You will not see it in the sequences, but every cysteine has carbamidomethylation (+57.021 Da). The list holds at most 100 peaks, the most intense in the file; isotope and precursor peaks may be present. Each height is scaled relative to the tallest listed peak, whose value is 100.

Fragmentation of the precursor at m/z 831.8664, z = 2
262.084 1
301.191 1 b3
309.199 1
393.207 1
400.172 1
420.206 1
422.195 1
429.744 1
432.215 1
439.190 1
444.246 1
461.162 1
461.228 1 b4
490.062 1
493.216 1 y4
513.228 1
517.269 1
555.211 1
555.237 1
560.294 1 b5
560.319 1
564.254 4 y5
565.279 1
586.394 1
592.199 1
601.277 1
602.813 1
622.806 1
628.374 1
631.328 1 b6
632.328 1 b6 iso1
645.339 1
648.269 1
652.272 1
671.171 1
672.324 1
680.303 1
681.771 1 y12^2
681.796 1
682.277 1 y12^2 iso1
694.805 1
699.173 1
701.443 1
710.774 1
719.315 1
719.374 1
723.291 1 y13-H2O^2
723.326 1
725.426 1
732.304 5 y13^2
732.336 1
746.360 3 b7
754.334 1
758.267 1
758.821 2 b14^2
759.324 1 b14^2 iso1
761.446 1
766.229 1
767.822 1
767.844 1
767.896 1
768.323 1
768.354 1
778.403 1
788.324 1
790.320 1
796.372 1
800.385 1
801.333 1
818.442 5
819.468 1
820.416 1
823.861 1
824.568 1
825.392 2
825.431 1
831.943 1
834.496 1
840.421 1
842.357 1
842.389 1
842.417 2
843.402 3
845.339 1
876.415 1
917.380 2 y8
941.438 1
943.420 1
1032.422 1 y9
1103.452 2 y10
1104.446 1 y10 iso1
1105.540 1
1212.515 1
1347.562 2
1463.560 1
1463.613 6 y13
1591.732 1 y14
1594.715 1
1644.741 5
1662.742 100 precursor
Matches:
1. AKTCVADESHAGCEK - secure, 99%
Mods: only the fixed ones
Chemical formula: C65H107N21O26S2
Precursor mass error: +2.7 ppm
Source protein: Albumin (ALB, P02769)
Cleavage: one end was not made by the enzyme

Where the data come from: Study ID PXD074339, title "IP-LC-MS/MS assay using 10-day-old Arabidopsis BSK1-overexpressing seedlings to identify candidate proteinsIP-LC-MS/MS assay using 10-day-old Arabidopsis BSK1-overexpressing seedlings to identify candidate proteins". Species sampled: Arabidopsis thaliana. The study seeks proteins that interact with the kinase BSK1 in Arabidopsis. Recorded for this sample: material: seedlings; time: 10 days; extract: anti-GFP immunoprecipitation. Digestion enzyme: trypsin. Which instrument and fragmentation? timsTOF Pro and CID.